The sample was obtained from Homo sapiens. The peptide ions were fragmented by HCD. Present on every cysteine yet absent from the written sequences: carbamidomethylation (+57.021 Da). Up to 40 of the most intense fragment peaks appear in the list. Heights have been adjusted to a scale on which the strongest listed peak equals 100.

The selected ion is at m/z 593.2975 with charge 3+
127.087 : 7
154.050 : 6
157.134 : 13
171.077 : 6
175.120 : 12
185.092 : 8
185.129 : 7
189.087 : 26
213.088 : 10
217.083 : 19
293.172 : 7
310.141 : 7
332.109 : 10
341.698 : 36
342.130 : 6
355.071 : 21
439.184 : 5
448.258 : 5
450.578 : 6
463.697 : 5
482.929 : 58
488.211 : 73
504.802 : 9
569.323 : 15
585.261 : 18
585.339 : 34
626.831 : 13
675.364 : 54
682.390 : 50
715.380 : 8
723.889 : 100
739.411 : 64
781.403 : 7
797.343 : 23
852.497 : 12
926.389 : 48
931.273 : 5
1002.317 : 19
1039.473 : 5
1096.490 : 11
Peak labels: 157.134 is int LA-CO | 175.120 is y(1) | 185.092 is int DP-CO | 185.129 is int LA | 189.087 is int SE-CO | 213.088 is int DP | 217.083 is int SE | 293.172 is y(5)²⁺ | 310.141 is int DPP | 332.109 is int SED | 341.698 is y(6)²⁺ | 342.130 is int EDP | 439.184 is int EDPP | 463.697 is b(8)²⁺ | 488.211 is b(4) | 585.261 is b(5) | 585.339 is y(5) | 682.390 is y(6) | 739.411 is y(7) | 797.343 is b(7) | 852.497 is y(8) | 926.389 is b(8) | 1039.473 is b(9) | 1096.490 is b(10)
Hits:
#1 RSEDPPDELGPPLAER (confidence 0.99)
Modified residues: none
Molecular formula: C75H120N22O28
Matched intensity: 60%
Bonds covered: 8 of 15
From protein: GrpE protein homolog 2, mitochondrial (GRPEL2, Q8TAA5)
Precursor neutral mass: 1776.871 Da